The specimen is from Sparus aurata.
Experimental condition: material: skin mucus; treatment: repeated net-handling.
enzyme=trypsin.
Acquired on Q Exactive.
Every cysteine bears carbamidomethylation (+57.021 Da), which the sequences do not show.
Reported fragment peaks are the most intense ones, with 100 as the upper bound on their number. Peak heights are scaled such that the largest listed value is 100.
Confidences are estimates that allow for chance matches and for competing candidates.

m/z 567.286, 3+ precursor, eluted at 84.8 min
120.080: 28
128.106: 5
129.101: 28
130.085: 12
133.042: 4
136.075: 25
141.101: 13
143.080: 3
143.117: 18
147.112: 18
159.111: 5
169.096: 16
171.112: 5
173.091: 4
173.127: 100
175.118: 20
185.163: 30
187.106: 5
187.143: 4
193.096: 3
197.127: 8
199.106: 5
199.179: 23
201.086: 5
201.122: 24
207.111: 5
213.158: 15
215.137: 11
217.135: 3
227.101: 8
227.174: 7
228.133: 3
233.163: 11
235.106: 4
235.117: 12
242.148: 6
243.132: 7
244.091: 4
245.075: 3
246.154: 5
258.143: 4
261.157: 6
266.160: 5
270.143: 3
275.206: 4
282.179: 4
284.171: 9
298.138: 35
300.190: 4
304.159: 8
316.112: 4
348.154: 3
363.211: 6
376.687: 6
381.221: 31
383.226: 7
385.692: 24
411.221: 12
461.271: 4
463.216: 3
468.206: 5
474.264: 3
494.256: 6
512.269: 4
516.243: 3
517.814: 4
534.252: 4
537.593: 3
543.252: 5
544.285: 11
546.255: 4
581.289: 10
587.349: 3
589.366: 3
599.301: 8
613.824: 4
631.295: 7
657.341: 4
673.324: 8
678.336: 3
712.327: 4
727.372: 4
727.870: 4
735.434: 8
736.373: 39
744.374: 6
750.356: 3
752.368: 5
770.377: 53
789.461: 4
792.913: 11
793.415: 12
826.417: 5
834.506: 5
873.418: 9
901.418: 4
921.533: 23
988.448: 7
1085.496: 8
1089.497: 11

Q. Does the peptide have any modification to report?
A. None to report.

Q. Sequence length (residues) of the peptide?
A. 15 residues.

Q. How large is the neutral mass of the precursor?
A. 1698.836 Da, calculated as (m/z − 1.00728) × 3.

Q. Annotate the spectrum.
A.
129.10: y1-18
130.09: y1-17
136.08: immonium Y
147.11: y1
173.13: a2
201.12: b2
266.16: y2-18
282.18: internal-LPA
284.17: y2
298.14: internal-PAE
363.21: y3-18
376.69: y6-18^2+
381.22: y3
385.69: y6^2+
411.22: internal-LPAE
512.27: internal-PAEIT
544.29: y4
599.30: internal-PAEITS
673.32: y5
750.36: y13^2+
752.37: y6-18
770.38: y6
901.42: y7
988.45: y8
1089.50: y9

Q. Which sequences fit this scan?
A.
  SLPAEITSMPEYPHK (99%)
Probably co-isolated: VLSVFEAIKK (2+, m/z 567.35): b2 213.16, y2 275.21, b3 300.19, y6 735.43, y7 834.51, y8 921.53